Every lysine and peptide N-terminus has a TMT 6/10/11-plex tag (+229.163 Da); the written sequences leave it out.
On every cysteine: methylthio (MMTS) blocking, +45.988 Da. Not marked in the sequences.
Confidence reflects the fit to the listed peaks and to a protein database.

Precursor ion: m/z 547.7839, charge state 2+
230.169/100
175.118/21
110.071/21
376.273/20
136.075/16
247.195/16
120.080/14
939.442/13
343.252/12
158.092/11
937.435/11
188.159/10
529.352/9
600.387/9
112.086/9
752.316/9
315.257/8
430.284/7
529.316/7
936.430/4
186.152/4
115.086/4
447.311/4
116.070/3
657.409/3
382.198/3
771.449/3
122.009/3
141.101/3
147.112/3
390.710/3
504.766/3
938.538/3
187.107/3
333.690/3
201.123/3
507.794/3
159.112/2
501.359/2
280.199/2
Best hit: LSVAGNCR
Probability: 0.99
Elemental formula: C41[13C]4H80N13[15N]O13S2
Mass error: -3.9 ppm
Matched intensity: 53%
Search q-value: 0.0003
Measured neutral mass: 1093.553 Da
Identified fragments: 175.118 is y1; 752.316 is y7; 343.252 is b1; 430.284 is b2; 529.352 is b3; 600.387 is b4; 657.409 is b5; 771.449 is b6; 158.092 is y1-NH3; 315.257 is a1; 501.359 is a3; 112.086 is Imm-R-NH3; 230.169 is tag ion

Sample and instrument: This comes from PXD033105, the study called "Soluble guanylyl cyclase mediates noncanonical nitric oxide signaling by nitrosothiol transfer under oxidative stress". Species in the dataset: Mus musculus and Rattus norvegicus. Digestion enzyme: trypsin. Acquisition instrument: Q Exactive HF.